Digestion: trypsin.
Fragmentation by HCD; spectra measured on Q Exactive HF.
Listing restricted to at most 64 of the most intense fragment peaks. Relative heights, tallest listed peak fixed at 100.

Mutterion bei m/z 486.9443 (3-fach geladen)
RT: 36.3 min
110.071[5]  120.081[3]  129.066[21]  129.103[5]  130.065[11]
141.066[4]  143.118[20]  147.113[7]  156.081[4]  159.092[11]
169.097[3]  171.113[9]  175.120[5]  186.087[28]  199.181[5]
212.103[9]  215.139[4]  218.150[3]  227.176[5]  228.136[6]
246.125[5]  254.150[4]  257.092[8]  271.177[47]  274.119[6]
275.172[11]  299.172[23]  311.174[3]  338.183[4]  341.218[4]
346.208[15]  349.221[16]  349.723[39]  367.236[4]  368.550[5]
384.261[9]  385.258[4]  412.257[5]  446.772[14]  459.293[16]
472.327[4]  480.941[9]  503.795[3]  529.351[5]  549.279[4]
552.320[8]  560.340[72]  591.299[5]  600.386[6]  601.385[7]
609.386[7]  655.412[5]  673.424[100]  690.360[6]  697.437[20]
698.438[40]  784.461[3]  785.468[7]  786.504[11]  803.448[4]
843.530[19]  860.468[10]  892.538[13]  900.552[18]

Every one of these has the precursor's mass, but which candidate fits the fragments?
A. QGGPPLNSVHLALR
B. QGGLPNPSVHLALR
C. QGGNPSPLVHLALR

QGGLPNPSVHLALR, option B. Matched b and y ions stand at 5 for A, 8 for B and 4 for C.

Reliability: secure, 98%
Peak assignments:
imm(H) 110.071
y(1) 175.120
b(2) 186.087
y(2)-NH3 271.177
b(4)-H2O 338.183
y(8)++ 446.772
y(4) 472.327
prec-H2O+++ 480.941
y(9)++ 503.795
b(6)-H2O 549.279
y(10)++ 552.320
y(5) 609.386
y(8) 892.538
Apparently also in the isolation window: AGGLLTLAGAK [z=2] - b(2) 129.066, y(1) 147.113, y(2) 218.150, y(3) 275.172, b(4) 299.172, y(4) 346.208, b(5) 412.257, y(5) 459.293, y(6) 560.340, y(7) 673.424, y(9) 843.530, y(10) 900.552